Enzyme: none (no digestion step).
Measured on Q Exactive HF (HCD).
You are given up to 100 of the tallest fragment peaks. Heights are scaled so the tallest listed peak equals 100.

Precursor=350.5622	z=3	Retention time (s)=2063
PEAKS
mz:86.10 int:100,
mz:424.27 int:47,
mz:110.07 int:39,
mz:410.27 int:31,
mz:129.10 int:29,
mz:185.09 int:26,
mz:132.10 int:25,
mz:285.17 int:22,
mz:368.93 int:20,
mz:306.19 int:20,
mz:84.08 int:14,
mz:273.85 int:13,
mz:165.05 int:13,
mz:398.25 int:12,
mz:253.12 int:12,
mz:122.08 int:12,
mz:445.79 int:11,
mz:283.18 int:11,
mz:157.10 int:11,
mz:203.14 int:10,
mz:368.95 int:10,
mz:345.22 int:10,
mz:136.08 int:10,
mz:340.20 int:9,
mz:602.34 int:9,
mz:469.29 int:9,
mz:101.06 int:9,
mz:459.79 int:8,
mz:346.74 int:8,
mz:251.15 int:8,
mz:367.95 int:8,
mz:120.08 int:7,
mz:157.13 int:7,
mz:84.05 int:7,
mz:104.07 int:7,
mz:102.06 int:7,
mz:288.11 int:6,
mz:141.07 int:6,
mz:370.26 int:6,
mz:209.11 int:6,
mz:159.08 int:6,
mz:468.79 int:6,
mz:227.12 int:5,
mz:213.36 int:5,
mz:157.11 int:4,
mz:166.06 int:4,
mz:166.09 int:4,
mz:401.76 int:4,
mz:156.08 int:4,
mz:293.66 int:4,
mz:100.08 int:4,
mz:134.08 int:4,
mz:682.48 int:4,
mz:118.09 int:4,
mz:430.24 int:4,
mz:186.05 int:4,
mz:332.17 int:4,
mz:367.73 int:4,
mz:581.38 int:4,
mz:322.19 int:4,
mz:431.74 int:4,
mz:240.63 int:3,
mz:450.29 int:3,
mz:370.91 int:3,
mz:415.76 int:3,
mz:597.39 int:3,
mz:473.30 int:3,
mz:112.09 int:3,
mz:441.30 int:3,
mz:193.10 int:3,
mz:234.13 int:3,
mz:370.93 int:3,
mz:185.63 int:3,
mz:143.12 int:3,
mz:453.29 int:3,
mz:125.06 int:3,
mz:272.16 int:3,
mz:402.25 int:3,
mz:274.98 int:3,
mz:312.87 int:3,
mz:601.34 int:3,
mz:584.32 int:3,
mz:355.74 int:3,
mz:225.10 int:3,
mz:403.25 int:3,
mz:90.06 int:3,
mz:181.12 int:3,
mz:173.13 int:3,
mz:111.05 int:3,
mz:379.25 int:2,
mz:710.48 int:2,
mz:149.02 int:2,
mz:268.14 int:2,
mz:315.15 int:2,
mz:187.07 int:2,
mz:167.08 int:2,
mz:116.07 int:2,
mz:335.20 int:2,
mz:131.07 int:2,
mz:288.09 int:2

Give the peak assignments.
132.10	y1+ +I
203.14	y2+ +A
340.20	y3+ +H
453.29	y4+ +I
581.38	y5+ +K
285.17	b2+ +RQ
398.25	b3+ +L
469.29	b4+ +A
597.39	b5+ +K
710.48	b6+ +I
355.74	b6++
424.27	b7++ +H
459.79	b8++ +A
322.19	y3-H2O+
268.14	b2-NH3+
134.08	b2-H2O++
346.74	b6-H2O++
415.76	b7-NH3++
370.26	a3+
441.30	a4+
682.48	a6+
379.25	int(KIH)
450.29	int(AKIH)
84.05	imm Q-NH3
84.08	imm K-NH3
86.10	imm L/I
110.07	imm H
112.09	imm R-NH3

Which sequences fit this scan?
RQLAKIHAI
Estimated confidence: 0.99